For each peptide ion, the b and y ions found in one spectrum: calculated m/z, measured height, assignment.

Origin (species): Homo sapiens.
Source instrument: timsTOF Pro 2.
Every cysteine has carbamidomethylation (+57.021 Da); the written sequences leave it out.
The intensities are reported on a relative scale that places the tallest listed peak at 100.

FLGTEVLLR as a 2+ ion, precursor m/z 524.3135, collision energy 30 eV
787.467|100 <y7>
629.398|32 <y5>
500.355|27 <y4>
730.446|27 <y6>
401.287|17 <y3>
261.160|14 <b2>
419.229|12 <b4>
900.551|11 <y8>
288.203|6 <y2>
318.181|3 <b3>

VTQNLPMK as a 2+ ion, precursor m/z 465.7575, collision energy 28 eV
831.439|100 <y7>
730.392|69 <y6>
375.206|64 <y3>
602.333|62 <y5>
443.225|50 <b4>
488.290|48 <y4>
278.153|42 <y2>

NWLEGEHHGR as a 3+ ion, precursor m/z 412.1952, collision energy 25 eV
411.186|100 <y7++>
506.258|62 <y4>
346.665|56 <y6++>
369.199|51 <y3>
692.322|50 <y6>
467.728|49 <y8++>
253.633|40 <y4++>
232.140|26 <y2>
934.449|25 <y8>
560.768|23 <y9++>
821.365|23 <y7>
414.214|22 <b3>
635.301|22 <y5>

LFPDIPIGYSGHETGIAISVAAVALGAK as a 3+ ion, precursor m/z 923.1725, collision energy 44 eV
886.536|100 <y10>
586.324|72 <b5>
1091.597|72 <y23++>
700.435|71 <y8>
1254.179|70 <y26++>
629.398|65 <y7>
459.293|61 <y5>
1043.071|50 <y22++>
999.620|49 <y11>
261.160|43 <b2>
986.529|41 <y21++>
1070.657|36 <y12>
558.361|34 <y6>
388.255|33 <y4>
473.239|33 <b4>
799.504|26 <y9>
876.486|26 <y19++>
804.459|25 <y17++>
958.018|23 <y20++>
500.314|20 <y11++>
275.171|18 <y3>
535.832|18 <y12++>
218.150|17 <y2>
1205.652|17 <y25++>
649.332|13 <b12++>
849.430|12 <b16++>
1240.762|12 <y14>
1297.658|12 <b12>
400.255|11 <y9++>
941.491|11 <b18++>
792.888|11 <b15++>
884.949|11 <b17++>
985.007|11 <b19++>
735.930|11 <y16++>
764.378|11 <b14++>
1148.139|10 <y24++>
1341.810|10 <y15>
1070.060|9 <b21++>
358.213|8 <b3>
1016.545|6 <b9>
443.771|6 <y10++>
1034.541|6 <b20++>
1155.112|6 <b23++>
1103.577|5 <b10>
1327.713|5 <y27++>
832.970|5 <y18++>
683.376|3 <b6>
1470.853|3 <y16>
796.460|2 <b7>
853.482|2 <b8>
1183.741|2 <y13>

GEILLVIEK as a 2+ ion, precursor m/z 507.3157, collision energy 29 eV
601.392|100 <y5>
276.155|91 <y2>
714.476|84 <y6>
526.324|81 <b5>
300.155|68 <b3>
389.239|44 <y3>
827.560|21 <y7>

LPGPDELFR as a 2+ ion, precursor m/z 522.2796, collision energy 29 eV
930.468|100 <y8>
833.415|97 <y7>
679.341|79 <y5>
564.314|53 <y4>
435.271|41 <y3>
211.144|40 <b2>
322.187|37 <y2>
609.288|36 <b6>
722.372|30 <b7>
268.166|28 <b3>
776.394|9 <y6>

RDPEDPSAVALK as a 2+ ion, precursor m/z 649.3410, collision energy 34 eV
331.234|100 <y3>
613.258|69 <b5>
272.135|53 <b2>
260.197|49 <y2>
800.451|49 <y8>
501.340|26 <y5>
710.310|24 <b6>
1038.485|23 <b10>
685.424|22 <y7>
967.448|22 <b9>
868.380|14 <b8>
797.342|11 <b7>

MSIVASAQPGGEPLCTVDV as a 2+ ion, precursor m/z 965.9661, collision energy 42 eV
788.397|100 <b8>
885.450|97 <b9>
433.229|90 <y4>
589.301|89 <b6>
706.344|85 <y6>
1143.535|85 <y11>
332.182|77 <y3>
431.232|74 <b4>
233.113|61 <y2>
1128.535|56 <b12>
593.260|52 <y5>
502.269|48 <b5>
803.397|41 <y7>
332.164|39 <b3>
660.339|36 <b7>
1271.594|34 <y12>
989.461|21 <y9>
1046.482|16 <y10>
1342.631|16 <y13>

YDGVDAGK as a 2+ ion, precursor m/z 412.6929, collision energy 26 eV
661.315|100 <y7>
546.288|86 <y6>
390.198|61 <y4>
275.171|35 <y3>
279.098|24 <b2>
204.134|22 <y2>
336.119|7 <b3>
489.267|3 <y5>

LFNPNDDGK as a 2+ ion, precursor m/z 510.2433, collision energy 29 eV
645.284|100 <y6>
548.231|43 <y5>
759.327|43 <y7>
434.188|36 <y4>
906.395|36 <y8>
375.203|31 <b3>
204.134|31 <y2>
261.160|31 <b2>
319.161|7 <y3>

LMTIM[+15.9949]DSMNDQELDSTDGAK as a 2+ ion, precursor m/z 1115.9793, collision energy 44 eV
459.264|100 <b4>
806.389|93 <y8>
390.198|71 <y4>
578.278|60 <y6>
491.246|57 <y5>
693.305|55 <y7>
606.299|29 <b5>
935.432|26 <y9>

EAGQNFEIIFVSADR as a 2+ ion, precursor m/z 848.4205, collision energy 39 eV
547.283|100 <y5>
694.352|88 <y6>
807.436|65 <y7>
448.215|56 <y4>
386.167|36 <b4>
361.183|34 <y3>
500.210|33 <b5>
1196.631|25 <y10>
201.087|24 <b2>
290.146|23 <y2>
647.278|16 <b6>
920.520|14 <y8>
776.321|13 <b7>
1149.557|13 <b10>
1049.563|13 <y9>
1310.674|13 <y11>
889.405|6 <b8>
1002.489|6 <b9>